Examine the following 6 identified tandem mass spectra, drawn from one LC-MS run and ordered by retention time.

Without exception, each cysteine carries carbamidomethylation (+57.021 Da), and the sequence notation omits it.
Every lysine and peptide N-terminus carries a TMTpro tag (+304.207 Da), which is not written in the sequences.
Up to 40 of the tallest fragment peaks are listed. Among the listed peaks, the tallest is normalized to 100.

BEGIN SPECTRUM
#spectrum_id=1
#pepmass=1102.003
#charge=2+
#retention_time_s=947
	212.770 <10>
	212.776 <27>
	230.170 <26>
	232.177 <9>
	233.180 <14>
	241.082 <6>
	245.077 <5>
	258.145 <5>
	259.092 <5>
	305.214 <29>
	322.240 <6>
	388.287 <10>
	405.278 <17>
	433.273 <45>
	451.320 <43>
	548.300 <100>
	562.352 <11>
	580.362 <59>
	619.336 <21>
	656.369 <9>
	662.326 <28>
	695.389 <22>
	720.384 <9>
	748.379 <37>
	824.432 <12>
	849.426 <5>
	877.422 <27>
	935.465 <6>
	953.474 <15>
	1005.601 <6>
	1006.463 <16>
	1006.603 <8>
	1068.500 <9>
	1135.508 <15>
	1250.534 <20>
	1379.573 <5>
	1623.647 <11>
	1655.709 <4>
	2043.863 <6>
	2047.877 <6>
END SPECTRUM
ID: QDAEEEEDEEDEK
Posterior probability: 99%
Modified residues: only the fixed ones
Cleavages seen: 12 of 12
Source protein: Nuclear migration protein nudC (Nudc, Q63525)
What each peak is: 241.082 internal-EE-H2O, 245.077 internal-ED, 259.092 internal-EE, 305.214 whole tag, 405.278 a1, 433.273 b1, 451.320 y1, 548.300 b2, 562.352 y2-H2O, 580.362 y2, 619.336 b3, 695.389 y3, 720.384 a4, 748.379 b4, 824.432 y4, 849.426 a5, 877.422 b5, 935.465 y5-H2O, 953.474 y5, 1006.463 b6, 1068.500 y6, 1135.508 b7, 1250.534 b8, 1379.573 b9, 1623.647 b11, 1655.709 y11

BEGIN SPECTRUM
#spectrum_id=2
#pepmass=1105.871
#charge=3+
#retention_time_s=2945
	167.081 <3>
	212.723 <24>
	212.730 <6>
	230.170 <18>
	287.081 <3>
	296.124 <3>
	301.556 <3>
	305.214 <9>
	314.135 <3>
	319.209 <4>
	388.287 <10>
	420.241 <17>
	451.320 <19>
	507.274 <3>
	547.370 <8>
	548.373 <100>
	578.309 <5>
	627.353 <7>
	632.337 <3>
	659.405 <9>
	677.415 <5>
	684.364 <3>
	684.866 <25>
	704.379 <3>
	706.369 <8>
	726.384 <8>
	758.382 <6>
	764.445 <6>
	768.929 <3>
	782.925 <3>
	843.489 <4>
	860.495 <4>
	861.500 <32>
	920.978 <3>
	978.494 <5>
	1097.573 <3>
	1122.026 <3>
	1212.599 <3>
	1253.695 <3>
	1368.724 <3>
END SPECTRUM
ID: DSAQKDDM[+15.9949]IFEDCGSMPSEPK
Posterior probability: 95%
Modified residues: oxidation on M8
Cleavages seen: 12 of 20
Source protein: Sodium/potassium-transporting ATPase subunit beta-1 (Atp1b1, P07340)
What each peak is: 296.124 internal-PSE-H2O, 305.214 whole tag, 314.135 internal-PSE, 420.241 b1, 451.320 y1, 507.274 b2, 548.373 y2, 578.309 b3, 627.353 b6^2, 659.405 y3-H2O, 677.415 y3, 684.866 b7^2, 706.369 b4, 758.382 b8^2, 764.445 y4, 843.489 y5-H2O, 861.500 y5, 1253.695 b6, 1368.724 b7

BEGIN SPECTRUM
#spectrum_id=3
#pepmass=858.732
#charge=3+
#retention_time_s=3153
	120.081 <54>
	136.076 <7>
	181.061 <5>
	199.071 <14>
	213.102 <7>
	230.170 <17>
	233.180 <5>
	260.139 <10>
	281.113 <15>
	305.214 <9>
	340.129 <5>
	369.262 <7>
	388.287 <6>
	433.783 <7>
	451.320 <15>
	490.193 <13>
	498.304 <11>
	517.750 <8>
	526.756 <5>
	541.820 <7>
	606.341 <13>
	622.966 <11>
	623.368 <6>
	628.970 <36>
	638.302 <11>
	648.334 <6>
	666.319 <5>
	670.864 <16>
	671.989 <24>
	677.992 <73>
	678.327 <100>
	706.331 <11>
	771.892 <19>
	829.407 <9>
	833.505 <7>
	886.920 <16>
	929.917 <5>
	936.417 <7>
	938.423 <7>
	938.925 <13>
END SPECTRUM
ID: KEESEESDDDM[+15.9949]GFGLFD
Posterior probability: 99%
Modified residues: oxidation on M11
Cleavages seen: 10 of 16
Source protein: Large ribosomal subunit protein P2 (Rplp2, P02401)
What each peak is: 120.081 F immonium, 281.113 y2, 305.214 whole tag, 369.262 b1^2, 433.783 b2^2, 498.304 b3^2, 541.820 b4^2, 606.341 b5^2, 670.864 b6^2, 771.892 b8^2, 829.407 b9^2, 886.920 b10^2

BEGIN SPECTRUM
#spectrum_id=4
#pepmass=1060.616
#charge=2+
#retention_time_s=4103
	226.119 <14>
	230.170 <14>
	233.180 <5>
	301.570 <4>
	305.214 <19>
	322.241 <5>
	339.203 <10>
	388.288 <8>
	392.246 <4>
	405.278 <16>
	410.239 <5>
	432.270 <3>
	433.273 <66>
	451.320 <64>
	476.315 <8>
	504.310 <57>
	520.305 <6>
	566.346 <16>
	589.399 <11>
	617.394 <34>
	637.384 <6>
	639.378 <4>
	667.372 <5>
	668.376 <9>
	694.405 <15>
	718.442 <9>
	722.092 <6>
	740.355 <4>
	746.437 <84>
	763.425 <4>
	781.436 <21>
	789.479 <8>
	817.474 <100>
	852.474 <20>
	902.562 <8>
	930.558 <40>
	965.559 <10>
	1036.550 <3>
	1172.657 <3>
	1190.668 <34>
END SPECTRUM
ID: QALEALPQLASGADK
Posterior probability: 99%
Modified residues: only the fixed ones
Cleavages seen: 13 of 14
Source protein: Exocyst complex component 2 (Exoc2, O54921)
What each peak is: 226.119 internal-PQ, 305.214 whole tag, 339.203 internal-LPQ, 405.278 a1, 410.239 internal-ALPQ, 433.273 b1, 451.320 y1, 476.315 a2, 504.310 b2, 566.346 y2, 589.399 a3, 617.394 b3, 637.384 y3, 694.405 y4, 718.442 a4, 746.437 b4, 763.425 y5-H2O, 781.436 y5, 789.479 a5, 817.474 b5, 852.474 y6, 902.562 a6, 930.558 b6, 965.559 y7, 1172.657 y9-H2O, 1190.668 y9

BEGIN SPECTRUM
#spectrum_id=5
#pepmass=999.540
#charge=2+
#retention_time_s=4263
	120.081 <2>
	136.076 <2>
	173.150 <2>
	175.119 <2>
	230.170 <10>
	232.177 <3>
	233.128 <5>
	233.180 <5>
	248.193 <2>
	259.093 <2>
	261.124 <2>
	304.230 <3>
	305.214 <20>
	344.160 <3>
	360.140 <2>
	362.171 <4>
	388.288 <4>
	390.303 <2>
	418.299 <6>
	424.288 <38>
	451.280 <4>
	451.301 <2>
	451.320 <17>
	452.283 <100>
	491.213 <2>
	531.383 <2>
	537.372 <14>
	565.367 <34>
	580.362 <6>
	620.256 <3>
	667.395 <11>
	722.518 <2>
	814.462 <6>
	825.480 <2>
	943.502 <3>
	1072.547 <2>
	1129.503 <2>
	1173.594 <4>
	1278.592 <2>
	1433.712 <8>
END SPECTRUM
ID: FIPYTEEFSEK
Posterior probability: 99%
Modified residues: only the fixed ones
Cleavages seen: 9 of 10
Source protein: SEC23-interacting protein (Sec23ip, A6IA18)
What each peak is: 120.081 F immonium, 136.076 Y immonium, 233.128 internal-PY-CO, 259.093 internal-EE, 261.124 internal-PY, 305.214 whole tag, 344.160 internal-PYT-H2O, 360.140 internal-TEE, 362.171 internal-PYT, 424.288 a1, 451.320 y1, 452.283 b1, 491.213 internal-PYTE, 537.372 a2, 565.367 b2, 580.362 y2, 620.256 internal-PYTEE, 667.395 y3, 814.462 y4, 825.480 b4, 943.502 y5, 1072.547 y6, 1173.594 y7, 1433.712 y9

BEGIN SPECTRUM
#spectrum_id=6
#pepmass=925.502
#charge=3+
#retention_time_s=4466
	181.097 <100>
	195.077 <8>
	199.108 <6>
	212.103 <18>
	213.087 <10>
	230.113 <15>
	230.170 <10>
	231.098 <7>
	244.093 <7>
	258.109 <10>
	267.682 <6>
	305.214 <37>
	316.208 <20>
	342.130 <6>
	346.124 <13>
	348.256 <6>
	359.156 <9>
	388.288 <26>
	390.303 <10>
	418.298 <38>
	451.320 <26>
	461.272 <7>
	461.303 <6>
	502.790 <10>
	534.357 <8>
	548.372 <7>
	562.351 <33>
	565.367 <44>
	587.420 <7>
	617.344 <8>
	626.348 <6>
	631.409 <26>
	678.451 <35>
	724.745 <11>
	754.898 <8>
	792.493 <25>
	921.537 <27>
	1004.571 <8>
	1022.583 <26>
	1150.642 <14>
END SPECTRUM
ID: LFLNETQTQEITEDIPM[+15.9949]K
Posterior probability: 90%
Modified residues: oxidation on M17
Cleavages seen: 8 of 17
Source protein: Isoleucine--tRNA ligase, cytoplasmic (Iars1, F1LS86)
What each peak is: 305.214 whole tag, 346.124 internal-TED, 359.156 internal-ETQ, 390.303 a1, 418.298 b1, 451.320 y1, 534.357 y2-CH4SO, 565.367 b2, 631.409 y3-CH4SO, 678.451 b3, 792.493 b4, 921.537 b5, 1004.571 b6-H2O, 1022.583 b6, 1150.642 b7

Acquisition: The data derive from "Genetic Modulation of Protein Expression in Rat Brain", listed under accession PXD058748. Sample origin: Rattus norvegicus. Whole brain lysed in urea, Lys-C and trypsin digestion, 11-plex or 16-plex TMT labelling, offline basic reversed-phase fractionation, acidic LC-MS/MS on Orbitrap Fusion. The sample: material: whole brain. Digest: trypsin. Spectra were acquired by HCD fragmentation; the instrument was Orbitrap Fusion.